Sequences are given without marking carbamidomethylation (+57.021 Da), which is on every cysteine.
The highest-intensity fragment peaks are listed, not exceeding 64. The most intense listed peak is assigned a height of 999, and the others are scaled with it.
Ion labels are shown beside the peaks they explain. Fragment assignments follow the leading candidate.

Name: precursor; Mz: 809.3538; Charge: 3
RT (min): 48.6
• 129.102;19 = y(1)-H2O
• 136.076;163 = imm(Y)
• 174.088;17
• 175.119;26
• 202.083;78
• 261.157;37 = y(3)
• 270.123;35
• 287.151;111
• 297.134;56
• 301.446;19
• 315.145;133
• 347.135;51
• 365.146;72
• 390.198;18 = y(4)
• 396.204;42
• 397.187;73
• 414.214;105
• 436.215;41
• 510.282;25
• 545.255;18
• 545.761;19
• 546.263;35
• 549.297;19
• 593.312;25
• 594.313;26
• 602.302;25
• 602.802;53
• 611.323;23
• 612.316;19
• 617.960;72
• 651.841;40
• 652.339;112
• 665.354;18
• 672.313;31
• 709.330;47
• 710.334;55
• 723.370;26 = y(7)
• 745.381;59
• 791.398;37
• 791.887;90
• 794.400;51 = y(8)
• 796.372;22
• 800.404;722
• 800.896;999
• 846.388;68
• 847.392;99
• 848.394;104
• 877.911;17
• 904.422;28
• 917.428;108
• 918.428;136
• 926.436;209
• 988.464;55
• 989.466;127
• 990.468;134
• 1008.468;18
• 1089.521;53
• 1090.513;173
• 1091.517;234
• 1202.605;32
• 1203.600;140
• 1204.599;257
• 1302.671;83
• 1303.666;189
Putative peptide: NNSYPGMITDTMFCAGYLEGGK (55%); or another sequence or form (45%)

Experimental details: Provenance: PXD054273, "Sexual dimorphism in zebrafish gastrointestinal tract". This one is from Danio rerio. Peptides were produced with trypsin as the protease. Acquisition: HCD on Q Exactive HF.